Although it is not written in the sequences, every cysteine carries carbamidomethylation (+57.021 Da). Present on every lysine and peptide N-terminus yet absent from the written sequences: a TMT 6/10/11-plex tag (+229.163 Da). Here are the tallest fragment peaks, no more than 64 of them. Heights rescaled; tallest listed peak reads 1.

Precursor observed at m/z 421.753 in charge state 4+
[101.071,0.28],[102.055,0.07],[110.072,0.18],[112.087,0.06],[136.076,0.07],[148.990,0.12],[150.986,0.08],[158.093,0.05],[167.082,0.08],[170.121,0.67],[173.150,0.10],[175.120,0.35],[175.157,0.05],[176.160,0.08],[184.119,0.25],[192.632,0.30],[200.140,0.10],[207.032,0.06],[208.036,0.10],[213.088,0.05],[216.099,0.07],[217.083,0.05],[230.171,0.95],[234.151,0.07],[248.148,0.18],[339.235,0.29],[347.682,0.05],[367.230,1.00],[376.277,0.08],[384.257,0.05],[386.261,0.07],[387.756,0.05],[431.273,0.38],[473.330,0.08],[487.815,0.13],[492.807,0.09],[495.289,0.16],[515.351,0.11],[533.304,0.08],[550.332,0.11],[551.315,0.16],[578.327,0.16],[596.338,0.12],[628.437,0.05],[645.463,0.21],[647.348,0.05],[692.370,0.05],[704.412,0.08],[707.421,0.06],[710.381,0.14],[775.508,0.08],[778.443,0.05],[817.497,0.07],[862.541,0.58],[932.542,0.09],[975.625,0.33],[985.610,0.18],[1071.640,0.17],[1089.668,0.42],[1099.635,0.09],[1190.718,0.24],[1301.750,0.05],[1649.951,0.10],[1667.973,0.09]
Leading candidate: HQTNISELKR
P(correct): 99%
Lower-ranked matches: -
Formula: C67[13C]8H128N20[15N]2O21 | Monoisotopic mass: 1682.9833 Da | Share of listed intensity explained: 50% | Backbone bonds with an ion: 8 of 9 | Source protein: Band 4.1-like protein 3 (EPB41L3, Q9Y2J2) | Protein positions: 731-740 | Organism: Homo sapiens | Measured neutral mass: 1682.983 Da | Stretches of unproven order: L8-K9
Identified fragments:
101.07 → Imm-Q
102.06 → Imm-E
110.07 → Imm-H
112.09 → Imm-R-NH3
158.09 → y1-NH3
175.12 → y1
184.12 → b1++
230.17 → whole tag
248.15 → b2++
339.24 → a1
367.23 → b1
387.76 → y4++
431.27 → y5++
487.82 → y6++
495.29 → b2
515.35 → y2-NH3
578.33 → b3-H2O
596.34 → b3
628.44 → y3-NH3
645.46 → y3
692.37 → b4-H2O
710.38 → b4
1071.64 → y7-NH3

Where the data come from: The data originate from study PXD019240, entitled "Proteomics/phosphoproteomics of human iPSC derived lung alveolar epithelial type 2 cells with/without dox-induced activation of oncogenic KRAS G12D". The sample under study is from Homo sapiens. Recorded for this sample: strain: iPSC line with NKX2-1 GFP and SFTPC tdTomato reporters; material: iPSC-derived alveolar epithelial type 2 cells; genotype: doxycycline-inducible KRAS G12D in AAVS1; extract: whole proteome; tmt mix: doxycycline vs vehicle. Proteolysis was carried out with trypsin. Measurements were performed with Q Exactive HF-X as the instrument. Charge deconvolution was applied to those fragments whose charge was readable.